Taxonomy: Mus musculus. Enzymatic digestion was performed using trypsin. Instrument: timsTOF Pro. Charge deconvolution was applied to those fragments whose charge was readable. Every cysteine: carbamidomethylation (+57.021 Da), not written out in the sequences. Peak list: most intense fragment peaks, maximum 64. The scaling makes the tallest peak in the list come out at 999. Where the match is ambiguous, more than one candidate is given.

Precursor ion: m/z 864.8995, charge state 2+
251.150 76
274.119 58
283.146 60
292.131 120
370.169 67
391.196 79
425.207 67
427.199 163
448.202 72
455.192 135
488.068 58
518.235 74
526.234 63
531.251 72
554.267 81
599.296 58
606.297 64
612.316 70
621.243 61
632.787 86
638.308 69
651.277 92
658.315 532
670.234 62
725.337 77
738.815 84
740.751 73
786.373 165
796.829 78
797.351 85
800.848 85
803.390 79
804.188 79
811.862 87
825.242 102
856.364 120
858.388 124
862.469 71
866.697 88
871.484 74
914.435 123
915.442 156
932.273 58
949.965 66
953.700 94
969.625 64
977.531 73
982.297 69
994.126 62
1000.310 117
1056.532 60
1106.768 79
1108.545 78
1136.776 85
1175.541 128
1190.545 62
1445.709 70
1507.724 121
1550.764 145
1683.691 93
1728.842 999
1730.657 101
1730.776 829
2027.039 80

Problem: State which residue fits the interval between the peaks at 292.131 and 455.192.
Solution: The observed gap, 163.061, agrees with the residue mass of tyrosine (Y), 163.063.

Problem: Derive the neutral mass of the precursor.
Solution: A neutral mass of 1727.784 Da follows from (m/z − 1.00728) × 2.

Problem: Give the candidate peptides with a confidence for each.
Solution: GYAYVNFQQPADAER
Estimated confidence: 99%
Could also be: -

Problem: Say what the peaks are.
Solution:
* 274.119 = b3-18
* 292.131 = b3
* 427.199 = a4
* 455.192 = b4
* 518.235 = internal-NFQQ
* 531.251 = y9(2+)
* 554.267 = b5
* 651.277 = b6-17
* 658.315 = y6
* 786.373 = y7
* 797.351 = b7-18
* 914.435 = y8
* 1175.541 = y10

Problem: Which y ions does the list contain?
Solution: y6, y7, y8, y9 and y10.

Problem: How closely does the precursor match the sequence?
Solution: The error is -3.4 ppm relative to the theoretical m/z of 864.9025.

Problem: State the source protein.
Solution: Polyadenylate-binding protein 1 (Pabpc1, P29341), residues 53 to 67 (shared; other genes: 1).